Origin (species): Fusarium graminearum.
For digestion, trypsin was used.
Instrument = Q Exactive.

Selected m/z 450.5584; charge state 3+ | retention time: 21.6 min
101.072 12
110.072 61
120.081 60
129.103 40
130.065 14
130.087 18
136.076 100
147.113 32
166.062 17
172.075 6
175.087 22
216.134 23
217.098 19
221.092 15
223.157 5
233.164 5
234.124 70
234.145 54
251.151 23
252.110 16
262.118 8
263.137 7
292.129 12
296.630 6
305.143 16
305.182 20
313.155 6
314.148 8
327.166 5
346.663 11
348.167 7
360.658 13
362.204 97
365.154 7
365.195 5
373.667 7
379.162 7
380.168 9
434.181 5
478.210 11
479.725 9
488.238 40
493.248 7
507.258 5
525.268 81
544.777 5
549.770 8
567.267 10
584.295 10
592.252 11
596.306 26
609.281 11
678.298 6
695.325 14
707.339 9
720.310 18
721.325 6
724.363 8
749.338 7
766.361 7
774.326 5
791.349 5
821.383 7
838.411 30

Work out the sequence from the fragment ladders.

Precursor record: m/z 450.5584 | charge 3+ | neutral mass 1348.653 Da.

Take water plus a proton (19.018) as the start and read the y series from the C-terminus:
y1 147.113: +128.095 = K
y2 234.145: +87.032 = S
y3 305.182: +71.037 = A
y4 362.204: +57.022 = G
y5 525.268: +163.064 = Y
y6 596.306: +71.038 = A
y7 724.363: +128.057 = Q
y8 838.411: +114.048 = N
Last y ion to MH+: 511.25 = residues not identified by this step

Putting the steps together: <gap 511.25>NQAYGASK. This is not a full sequence.

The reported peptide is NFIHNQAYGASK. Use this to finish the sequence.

511.25 Da is NFIH, whose residues add up to 511.254.
Its calculated mass is 1348.652 Da, and the precursor gives 1348.653.

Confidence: firm
Peak assignments: 136.076: immonium Y, 362.204: y4, 525.268: y5, 234.124: a2, 110.072: immonium H, 120.081: immonium F, 234.145: y2, 129.103: y1-H2O, 488.238: y9^2+, 147.113: y1, 838.411: y8, 596.306: y6, 251.151: int IH, 216.134: y2-H2O, 305.182: y3, 130.087: y1-NH3, 305.143: b5-NH3^2+, 252.110: int HN, 221.092: int YG, 292.129: int AYG, 101.072: immonium Q, 609.281: b5-NH3, 479.725: y9-NH3^2+, 380.168: int HNQ, 707.339: y7-NH3, 262.118: b2, 724.363: y7, 314.148: int NQA, 263.137: y5^2+, 379.162: int YGAS, 821.383: y8-NH3, 507.258: y5-H2O, 365.195: int IHN, 223.157: int IH-CO, 544.777: y10^2+